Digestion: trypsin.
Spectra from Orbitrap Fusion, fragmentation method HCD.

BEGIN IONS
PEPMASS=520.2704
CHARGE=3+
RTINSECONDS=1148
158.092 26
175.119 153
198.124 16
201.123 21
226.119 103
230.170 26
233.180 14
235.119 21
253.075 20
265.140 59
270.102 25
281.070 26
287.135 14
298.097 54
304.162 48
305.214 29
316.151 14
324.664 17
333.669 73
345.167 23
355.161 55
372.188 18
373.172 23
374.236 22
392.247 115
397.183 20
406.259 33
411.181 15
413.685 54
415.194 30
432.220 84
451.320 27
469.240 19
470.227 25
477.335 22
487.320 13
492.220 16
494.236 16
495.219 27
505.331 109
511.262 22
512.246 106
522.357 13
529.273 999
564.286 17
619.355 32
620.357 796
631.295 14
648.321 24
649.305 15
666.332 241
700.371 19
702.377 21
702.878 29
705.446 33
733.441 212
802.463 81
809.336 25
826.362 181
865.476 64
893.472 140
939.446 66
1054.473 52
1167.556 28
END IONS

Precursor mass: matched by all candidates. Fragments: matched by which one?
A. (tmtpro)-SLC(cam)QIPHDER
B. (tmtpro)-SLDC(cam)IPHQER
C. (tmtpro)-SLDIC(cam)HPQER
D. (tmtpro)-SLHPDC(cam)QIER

C; (tmtpro)-SLDIC(cam)HPQER.

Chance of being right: 99%
Fragment matches: y4 (529.273); b3 (620.357); y5 (666.332); b4 (733.441); y6 (826.362); y1 (175.119); b5 (893.472); b1 (392.247); b2 (505.331); y4-NH3 (512.246); internal PQ (226.119); y3 (432.220); y5^2 (333.669); y7 (939.446); a5 (865.476); y4^2 (265.140); internal PQE (355.161); y6^2 (413.685); internal C(cam)H (298.097); y8 (1054.473); y2 (304.162); a4 (705.446); y3-NH3 (415.194); tag ion (305.214); y9 (1167.556); y1-NH3 (158.092); y7^2 (470.227); y6-NH3 (809.336); internal C(cam)H-CO (270.102); y5-H2O (648.321); y4-H2O (511.262); a2 (477.335); internal HP (235.119); y5-H2O^2 (324.664); internal PQ-CO (198.124); internal HPQE (492.220); internal IC(cam)H (411.181); y5-NH3 (649.305); y2-NH3 (287.135); b2-H2O (487.320)